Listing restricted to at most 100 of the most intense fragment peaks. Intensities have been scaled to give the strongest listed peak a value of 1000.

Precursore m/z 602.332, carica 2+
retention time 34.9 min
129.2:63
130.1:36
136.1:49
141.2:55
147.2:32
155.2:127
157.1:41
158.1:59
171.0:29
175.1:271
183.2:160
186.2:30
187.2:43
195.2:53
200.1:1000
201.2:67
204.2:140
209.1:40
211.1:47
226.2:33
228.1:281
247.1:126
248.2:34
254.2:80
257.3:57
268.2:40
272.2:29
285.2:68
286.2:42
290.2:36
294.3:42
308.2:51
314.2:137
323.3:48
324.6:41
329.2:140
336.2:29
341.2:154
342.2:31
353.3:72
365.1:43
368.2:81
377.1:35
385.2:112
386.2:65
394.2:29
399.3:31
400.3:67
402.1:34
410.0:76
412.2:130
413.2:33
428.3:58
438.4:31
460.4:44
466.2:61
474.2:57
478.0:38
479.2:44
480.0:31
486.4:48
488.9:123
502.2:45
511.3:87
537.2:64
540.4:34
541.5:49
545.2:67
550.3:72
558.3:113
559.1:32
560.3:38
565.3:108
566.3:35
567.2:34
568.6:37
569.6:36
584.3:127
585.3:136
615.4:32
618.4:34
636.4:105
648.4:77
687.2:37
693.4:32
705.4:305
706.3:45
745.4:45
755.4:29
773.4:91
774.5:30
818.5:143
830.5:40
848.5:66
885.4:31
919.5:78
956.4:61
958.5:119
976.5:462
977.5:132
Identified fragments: 147.2 (y1); 200.1 (a2); 204.2 (y2); 211.1 (b2-NH3); 228.1 (b2); 268.2 (b3-NH3); 285.2 (b3); 341.2 (y3); 368.2 (b4-H2O); 386.2 (b4); 412.2 (y4); 413.2 (y4 13C); 488.9 (y10++); 511.3 (y5); 648.4 (y6); 693.4 (b7); 705.4 (y7); 706.3 (y7 13C); 818.5 (y8); 919.5 (y9); 958.5 (y10-H2O); 976.5 (y10); 977.5 (y10 13C)
What it could be: {"NIGTIGHVAHGK": 0.99}
Theoretical neutral mass: 1202.6520 Da
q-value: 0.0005
Measured neutral mass: 1202.649 Da
Cleavage: one end was not made by the enzyme

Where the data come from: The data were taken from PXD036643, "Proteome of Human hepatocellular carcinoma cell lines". The sample was obtained from Homo sapiens. Recorded for this sample: run type: fraction series; strain: HCCLM3; material: cultured cells; health: hepatocellular carcinoma; medium: DMEM with 10% fetal bovine serum; extract: whole-cell lysate tryptic peptides, high-pH reversed-phase fractionated; fraction: 6. Proteins were cut into peptides with trypsin. Setup: Q Exactive HF, HCD. Low-resolution MS/MS; allow 0.5 m/z on fragment masses.